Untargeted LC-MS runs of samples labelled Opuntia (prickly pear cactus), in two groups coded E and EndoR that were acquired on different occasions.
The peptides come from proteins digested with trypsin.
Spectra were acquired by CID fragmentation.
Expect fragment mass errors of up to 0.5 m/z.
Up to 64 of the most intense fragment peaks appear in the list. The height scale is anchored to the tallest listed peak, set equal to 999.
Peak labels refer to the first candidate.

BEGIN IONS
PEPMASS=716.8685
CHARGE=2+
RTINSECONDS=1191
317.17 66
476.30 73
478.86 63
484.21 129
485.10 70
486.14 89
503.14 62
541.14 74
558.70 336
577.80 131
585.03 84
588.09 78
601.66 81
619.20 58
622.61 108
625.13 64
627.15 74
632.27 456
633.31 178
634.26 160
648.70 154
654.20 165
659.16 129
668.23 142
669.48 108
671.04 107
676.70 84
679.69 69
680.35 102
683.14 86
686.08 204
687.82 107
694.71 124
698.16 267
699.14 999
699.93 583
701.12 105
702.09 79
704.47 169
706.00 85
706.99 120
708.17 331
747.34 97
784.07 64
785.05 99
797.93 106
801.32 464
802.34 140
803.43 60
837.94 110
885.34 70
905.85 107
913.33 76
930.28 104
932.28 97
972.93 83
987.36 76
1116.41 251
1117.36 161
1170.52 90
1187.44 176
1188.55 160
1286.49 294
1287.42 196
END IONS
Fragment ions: 317.17 y3; 503.14 y5; 632.27 y6; 747.34 y7; 484.21 b4; 801.32 b7; 930.28 b8; 987.36 b9; 1116.41 b10; 558.70 b10++; 1187.44 b11; 1286.49 b12; 486.14 y5-NH3; 932.28 y9-NH3; 668.23 b6-H2O; 913.33 b8-NH3; 1170.52 b11-NH3; 708.17 precursor-H2O++; 633.31 y6 M+1; 802.34 b7 M+1; 1117.36 b10 M+1; 1188.55 b11 M+1; 1287.42 b12 M+1
Proposed peptide: RVVETTDEGEAVK - confident, 99%
Modified residues: none; Formula: C59H101N17O24; Mass error: +1.3 ppm; Share of listed intensity explained: 42%; Bonds covered: 8 of 12